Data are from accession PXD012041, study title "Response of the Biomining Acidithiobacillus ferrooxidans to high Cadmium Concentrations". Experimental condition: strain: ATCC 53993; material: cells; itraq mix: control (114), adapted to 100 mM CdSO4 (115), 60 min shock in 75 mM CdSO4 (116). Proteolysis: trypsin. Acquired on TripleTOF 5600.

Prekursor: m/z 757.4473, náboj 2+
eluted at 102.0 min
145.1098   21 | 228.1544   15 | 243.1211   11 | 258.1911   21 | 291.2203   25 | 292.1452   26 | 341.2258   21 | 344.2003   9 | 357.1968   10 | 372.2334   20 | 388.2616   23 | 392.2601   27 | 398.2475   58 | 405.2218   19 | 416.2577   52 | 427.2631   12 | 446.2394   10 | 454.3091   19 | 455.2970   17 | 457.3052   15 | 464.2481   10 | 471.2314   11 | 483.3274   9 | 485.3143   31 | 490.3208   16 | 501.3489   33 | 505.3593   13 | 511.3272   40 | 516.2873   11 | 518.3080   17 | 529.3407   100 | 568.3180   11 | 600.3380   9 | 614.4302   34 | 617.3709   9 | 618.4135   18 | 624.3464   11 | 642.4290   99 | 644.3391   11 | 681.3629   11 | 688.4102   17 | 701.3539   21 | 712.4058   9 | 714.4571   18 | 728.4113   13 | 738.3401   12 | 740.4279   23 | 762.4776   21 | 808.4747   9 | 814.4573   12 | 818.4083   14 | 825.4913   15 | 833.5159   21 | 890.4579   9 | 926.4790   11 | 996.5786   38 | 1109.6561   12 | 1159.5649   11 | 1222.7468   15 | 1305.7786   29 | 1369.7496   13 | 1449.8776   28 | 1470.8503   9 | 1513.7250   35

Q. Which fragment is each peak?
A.
y2+ +TK(itraq4)	392.2601
y6+	762.4776
y7+ +A	833.5159
y8+ +Y	996.5786
y9+ +I	1109.6561
y10+ +L	1222.7468
b1+ +(itraq4)-M(ox)	292.1452
b2+ +L	405.2218
b3+ +I	518.3080
b4+ +Y	681.3629
b2-CH4SO+	341.2258
b3-CH4SO+	454.3091
b4-CH4SO+	617.3709
b5-CH4SO+	688.4102
a3+	490.3208
tag ion	145.1098

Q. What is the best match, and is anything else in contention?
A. (itraq4)-M(ox)LIYAGSLITK(itraq4)
Est. probability: 99%
Lower-ranked matches: none in contention

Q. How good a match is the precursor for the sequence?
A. -1.9 ppm, based on a calculated m/z of 757.4487.

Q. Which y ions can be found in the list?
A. y2, y6, y7, y8, y9 and y10.

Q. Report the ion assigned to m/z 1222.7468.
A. At m/z 1222.7468 the ion is y10+, which denotes the last 10 residues (LIYAGSLITK), charge 1+.